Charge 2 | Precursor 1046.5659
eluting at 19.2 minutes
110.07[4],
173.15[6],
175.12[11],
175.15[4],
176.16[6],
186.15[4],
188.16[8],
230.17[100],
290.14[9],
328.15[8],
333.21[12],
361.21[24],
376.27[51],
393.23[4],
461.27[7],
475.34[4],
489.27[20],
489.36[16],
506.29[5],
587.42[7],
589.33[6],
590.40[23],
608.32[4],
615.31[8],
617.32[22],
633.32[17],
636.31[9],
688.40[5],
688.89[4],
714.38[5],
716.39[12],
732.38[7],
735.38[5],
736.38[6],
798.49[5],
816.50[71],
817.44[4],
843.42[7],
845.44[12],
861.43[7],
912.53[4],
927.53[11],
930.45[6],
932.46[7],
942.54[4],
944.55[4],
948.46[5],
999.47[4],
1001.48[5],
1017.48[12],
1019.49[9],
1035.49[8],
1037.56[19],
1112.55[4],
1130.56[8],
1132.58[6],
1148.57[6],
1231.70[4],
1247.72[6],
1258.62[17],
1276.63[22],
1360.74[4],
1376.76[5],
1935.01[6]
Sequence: (tmt)-M(ox)QQVESSLQPETLK(tmt)
Match probability: 99%
Alternatives: none close
Modifications: a TMT 6/10/11-plex tag on the N-terminus, oxidation on M1 and a TMT 6/10/11-plex tag on K14
Calculated monoisotopic mass: 2091.1288 Da
Precursor error: -5.5 ppm
Matched intensity: 61%
Fragment matches: 230.17 (intact tag), 816.50 (y5), 376.27 (y1), 590.40 (y3), 1276.63 (b9), 1037.56 (precursor-H2O++), 633.32 (b3), 1258.62 (b9-H2O), 489.36 (y2), 1017.48 (b7-H2O), 927.53 (y6-NH3), 328.15 (int(PET)), 615.31 (b3-H2O), 1130.56 (b8-H2O), 1035.49 (b7), 843.42 (b5-H2O), 861.43 (b5), 732.38 (b4), 1148.57 (b8), 930.45 (b6-H2O), 948.46 (b6), 798.49 (y5-H2O), 714.38 (b4-H2O), 944.55 (y6), 1231.70 (y9), 1360.74 (y10)

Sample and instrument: The proteins were cleaved with trypsin. Fragmented using HCD.